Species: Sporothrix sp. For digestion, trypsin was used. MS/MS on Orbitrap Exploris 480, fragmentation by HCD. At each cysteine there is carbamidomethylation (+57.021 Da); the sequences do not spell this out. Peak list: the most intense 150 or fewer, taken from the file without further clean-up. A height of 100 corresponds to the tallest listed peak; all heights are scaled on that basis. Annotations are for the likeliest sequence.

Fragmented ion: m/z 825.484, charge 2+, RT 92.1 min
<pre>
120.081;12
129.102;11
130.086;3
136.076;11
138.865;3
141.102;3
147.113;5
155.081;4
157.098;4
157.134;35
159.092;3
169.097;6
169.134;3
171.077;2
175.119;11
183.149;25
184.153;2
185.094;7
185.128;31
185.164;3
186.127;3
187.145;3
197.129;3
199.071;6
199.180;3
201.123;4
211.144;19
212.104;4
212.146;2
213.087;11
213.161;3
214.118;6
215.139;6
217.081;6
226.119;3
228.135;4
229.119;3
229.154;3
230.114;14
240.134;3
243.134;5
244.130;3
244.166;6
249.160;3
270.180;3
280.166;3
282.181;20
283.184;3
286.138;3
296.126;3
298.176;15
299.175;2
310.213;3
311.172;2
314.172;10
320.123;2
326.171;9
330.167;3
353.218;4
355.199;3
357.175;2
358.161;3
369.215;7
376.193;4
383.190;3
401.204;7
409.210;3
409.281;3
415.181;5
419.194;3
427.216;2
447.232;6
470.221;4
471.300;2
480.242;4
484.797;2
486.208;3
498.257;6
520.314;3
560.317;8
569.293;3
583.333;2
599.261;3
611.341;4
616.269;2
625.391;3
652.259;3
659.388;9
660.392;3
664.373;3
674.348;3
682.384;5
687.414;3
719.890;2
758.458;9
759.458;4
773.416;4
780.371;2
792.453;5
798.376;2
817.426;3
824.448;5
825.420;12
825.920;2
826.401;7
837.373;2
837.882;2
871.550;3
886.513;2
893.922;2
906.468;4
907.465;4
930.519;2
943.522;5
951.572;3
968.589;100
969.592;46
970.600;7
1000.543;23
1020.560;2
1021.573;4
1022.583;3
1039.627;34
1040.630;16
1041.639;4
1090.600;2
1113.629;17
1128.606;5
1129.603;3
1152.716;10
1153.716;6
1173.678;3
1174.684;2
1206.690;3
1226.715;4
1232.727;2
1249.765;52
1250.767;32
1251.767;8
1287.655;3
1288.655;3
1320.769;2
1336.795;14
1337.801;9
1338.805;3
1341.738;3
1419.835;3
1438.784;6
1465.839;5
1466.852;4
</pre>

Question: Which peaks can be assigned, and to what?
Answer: 175.119 is y_1 | 376.193 is y_3 | 447.232 is y_4 | 560.317 is y_5 | 659.388 is y_6 | 758.458 is y_7 | 968.589 is y_9 | 484.797 is y_9++ | 1039.627 is y_10 | 520.314 is y_10++ | 1152.716 is y_11 | 1249.765 is y_12 | 625.391 is y_12++ | 1336.795 is y_13 | 1465.839 is y_14 | 185.128 is b_2 | 314.172 is b_3 | 401.204 is b_4 | 498.257 is b_5 | 611.341 is b_6 | 682.384 is b_7 | 951.572 is y_9-NH3 | 1232.727 is y_12-NH3 | 383.190 is b_4-H2O | 480.242 is b_5-H2O | 664.373 is b_7-H2O | 157.134 is a_2 | 141.102 is internal-AP-CO | 157.098 is internal-SP-CO | 169.097 is internal-AP | 183.149 is internal-PI-CO | 185.094 is internal-SP | 185.164 is internal-IV-CO | 199.071 is internal-ES-H2O | 211.144 is internal-PI | 213.161 is internal-IV | 215.139 is internal-LE-CO | 217.081 is internal-ES | 243.134 is internal-LE | 280.166 is internal-SPI-H2O | 282.181 is internal-PIA | 298.176 is internal-SPI | 310.213 is internal-PIV | 330.167 is internal-LES | 369.215 is internal-SPIA | 409.281 is internal-PIVV | 427.216 is internal-LESP | 184.153 is internal-PI-CO iso1 | 212.146 is internal-PI iso1 | 283.184 is internal-PIA iso1 | 660.392 is y_6 iso1 | 759.458 is y_7 iso1 | 969.592 is y_9 iso1 | 970.600 is y_9 iso2 | 1040.630 is y_10 iso1 | 1041.639 is y_10 iso2 | 1153.716 is y_11 iso1 | 1250.767 is y_12 iso1 | 1251.767 is y_12 iso2 | 1337.801 is y_13 iso1 | 1338.805 is y_13 iso2 | 1466.852 is y_14 iso1

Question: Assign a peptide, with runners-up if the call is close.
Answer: {"ALESPIAPIVVLASNR": "confident"}
Likely also present: VNPDILGGLVVEVGDR (2+, m/z 826.46): 214.118 is b_2 | 311.172 is b_3 | 674.348 is y_6 | 773.416 is y_7 | 943.522 is y_9 | 1000.543 is y_10 | 1113.629 is y_11 | 1226.715 is y_12 | 1341.738 is y_13 | 1438.784 is y_14